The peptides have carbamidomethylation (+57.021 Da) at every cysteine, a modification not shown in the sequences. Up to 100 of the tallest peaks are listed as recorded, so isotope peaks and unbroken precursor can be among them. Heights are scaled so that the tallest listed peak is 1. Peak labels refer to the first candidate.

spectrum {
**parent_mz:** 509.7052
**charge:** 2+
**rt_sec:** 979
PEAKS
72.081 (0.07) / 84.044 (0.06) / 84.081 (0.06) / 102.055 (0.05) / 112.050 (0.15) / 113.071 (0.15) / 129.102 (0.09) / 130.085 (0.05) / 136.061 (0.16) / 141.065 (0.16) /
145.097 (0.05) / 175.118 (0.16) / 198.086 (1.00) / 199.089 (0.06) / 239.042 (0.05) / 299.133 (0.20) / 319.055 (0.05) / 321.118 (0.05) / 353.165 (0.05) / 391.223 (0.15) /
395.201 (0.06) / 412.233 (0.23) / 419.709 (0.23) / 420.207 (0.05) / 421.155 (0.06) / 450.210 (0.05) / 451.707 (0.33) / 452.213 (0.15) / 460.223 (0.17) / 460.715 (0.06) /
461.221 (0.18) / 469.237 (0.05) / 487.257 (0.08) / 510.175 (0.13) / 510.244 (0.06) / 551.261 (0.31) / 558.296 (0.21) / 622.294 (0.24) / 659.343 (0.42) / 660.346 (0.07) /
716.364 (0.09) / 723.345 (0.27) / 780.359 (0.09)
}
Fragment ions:
y_1: 175.118
y_3: 450.210
y_4: 551.261
y_5: 622.294
y_6: 723.345
y_7: 780.359
b_2: 239.042
y_5-CH4SO: 558.296
y_6-CH4SO: 659.343
y_6-H2O++: 353.165
y_7-CH4SO: 716.364
b_2-H3PO4: 141.065
b_3-H3PO4: 198.086
b_4-H3PO4: 299.133
precursor-H3PO4++: 460.715
imm(Q-NH3): 84.044
b_3-H3PO4 isotope: 199.089
y_6-CH4SO isotope: 660.346
Peptide matches:
#1 S[+79.9663]AGTATQM[+15.9949]R (0.99)
Modified residues: phosphorylation on S1 and oxidation on M8
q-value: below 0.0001
Neutral mass: 1017.396 Da
Order not fixed by the main ion series: S1-A2, Q7-M8

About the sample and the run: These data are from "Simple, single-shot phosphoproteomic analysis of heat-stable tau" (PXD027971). Species in the dataset: Macaca mulatta and Rattus norvegicus. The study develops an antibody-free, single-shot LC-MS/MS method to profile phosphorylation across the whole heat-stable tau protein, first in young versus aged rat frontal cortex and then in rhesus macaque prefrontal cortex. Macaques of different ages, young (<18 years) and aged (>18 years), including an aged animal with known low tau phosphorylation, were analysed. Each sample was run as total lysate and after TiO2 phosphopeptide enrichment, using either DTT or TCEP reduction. The sample: material: dorsolateral prefrontal cortex; time: 15.5 years of age; age group: young; extract: heat-stable fraction, TiO2 phosphopeptide enrichment. The proteins underwent trypsin digestion. These spectra were measured on Q Exactive.